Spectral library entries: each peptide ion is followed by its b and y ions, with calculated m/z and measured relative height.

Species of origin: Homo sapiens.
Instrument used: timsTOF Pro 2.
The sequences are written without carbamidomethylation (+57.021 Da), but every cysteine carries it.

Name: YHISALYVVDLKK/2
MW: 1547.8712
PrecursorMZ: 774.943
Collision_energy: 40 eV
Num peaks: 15
275.208 62 y2
301.130 82 b2
388.292 82 y3
414.214 89 b3
503.319 100 y4
685.367 37 b6
864.519 39 y7
947.499 34 b8
977.603 48 y8
1046.567 31 b9
1048.640 29 y9
1135.672 49 y10
1161.594 25 b10
1248.756 30 y11
1274.678 57 b11

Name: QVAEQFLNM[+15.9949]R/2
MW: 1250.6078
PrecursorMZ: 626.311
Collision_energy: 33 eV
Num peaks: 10
299.171 100 b3
428.214 75 b4
436.197 70 y3
549.281 53 y4
556.273 69 b5
696.350 81 y5
824.408 66 y6
930.468 41 b8
953.451 50 y7
1024.488 45 y8

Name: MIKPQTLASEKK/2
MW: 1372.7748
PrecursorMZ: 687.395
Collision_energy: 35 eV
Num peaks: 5
562.320 82 y5
699.386 54 b6
1001.563 38 y9
1099.582 100 b10
1227.677 46 b11

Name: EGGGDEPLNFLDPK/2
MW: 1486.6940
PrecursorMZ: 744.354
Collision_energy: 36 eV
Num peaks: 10
359.193 46 y3
472.277 100 y4
545.184 33 b6
619.345 18 y5
642.237 31 b7
733.388 59 y6
846.472 100 y7
869.364 47 b9
943.525 66 y8
1244.543 82 b12

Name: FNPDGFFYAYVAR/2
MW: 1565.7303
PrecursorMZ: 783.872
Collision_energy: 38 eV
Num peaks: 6
508.288 84 y4
579.325 41 y5
742.388 43 y6
889.457 100 y7
1036.525 29 y8
1093.547 37 y9

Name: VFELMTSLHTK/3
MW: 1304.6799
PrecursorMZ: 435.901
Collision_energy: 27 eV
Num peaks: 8
376.187 88 b3
385.219 69 y3
489.271 73 b4
498.303 100 y4
585.336 46 y5
686.383 65 y6
817.424 39 y7
930.508 45 y8

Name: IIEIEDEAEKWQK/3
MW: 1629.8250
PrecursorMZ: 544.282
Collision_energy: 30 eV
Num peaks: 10
275.171 44 y2
461.251 44 y3
589.346 24 y4
638.314 49 y10++
702.836 61 y11++
759.378 46 y12++
789.425 100 y6
918.468 45 y7
1033.495 31 y8
1162.537 21 y9

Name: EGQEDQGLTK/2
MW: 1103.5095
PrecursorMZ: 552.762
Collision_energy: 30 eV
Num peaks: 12
248.160 85 y2
315.130 75 b3
418.266 70 y4
546.325 40 y5
559.199 47 b5
661.352 41 y6
687.258 59 b6
744.279 55 b7
790.394 100 y7
857.364 51 b8
918.453 86 y8
975.474 47 y9

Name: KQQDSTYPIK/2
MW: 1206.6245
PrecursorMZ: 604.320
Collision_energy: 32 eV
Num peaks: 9
520.313 78 y4
688.326 48 b6
708.393 73 y6
823.420 44 y7
851.389 79 b7
948.442 43 b8
951.478 41 y8
1061.526 100 b9
1079.537 67 y9

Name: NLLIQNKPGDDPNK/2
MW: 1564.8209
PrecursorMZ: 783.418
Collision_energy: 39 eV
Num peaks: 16
228.134 82 b2
341.218 100 b3
358.208 56 y3
454.302 66 b4
473.235 55 y4
645.284 76 y6
696.404 69 b6
742.337 79 y7
870.432 49 y8
984.474 55 y9
1093.600 76 b10
1112.533 82 y10
1208.627 37 b11
1225.617 51 y11
1338.701 44 y12
1419.723 34 b13

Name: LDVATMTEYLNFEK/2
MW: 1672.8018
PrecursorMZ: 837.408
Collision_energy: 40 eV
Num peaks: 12
328.187 93 b3
399.224 83 b4
423.224 100 y3
500.271 83 b5
650.351 98 y5
813.414 40 y6
861.402 47 b8
942.457 38 y7
1043.504 83 y8
1174.545 51 y9
1275.593 38 y10
1346.630 47 y11

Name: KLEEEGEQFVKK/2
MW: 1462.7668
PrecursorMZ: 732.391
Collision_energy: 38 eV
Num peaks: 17
275.208 100 y2
371.229 83 b3
374.276 75 y3
500.271 68 b4
521.345 10 y4
629.314 83 b5
649.403 34 y5
686.336 69 b6
778.446 47 y6
815.378 65 b7
943.437 61 b8
964.510 64 y8
1090.505 73 b9
1093.552 80 y9
1189.573 29 b10
1222.595 45 y10
1335.679 36 y11

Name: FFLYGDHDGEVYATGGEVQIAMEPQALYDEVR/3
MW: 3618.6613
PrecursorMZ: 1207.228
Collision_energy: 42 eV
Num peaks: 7
681.320 99 y5
929.900 100 b17++
979.434 97 b18++
1090.553 75 y9
1181.490 91 b10
1201.044 94 b22++
1265.565 55 b23++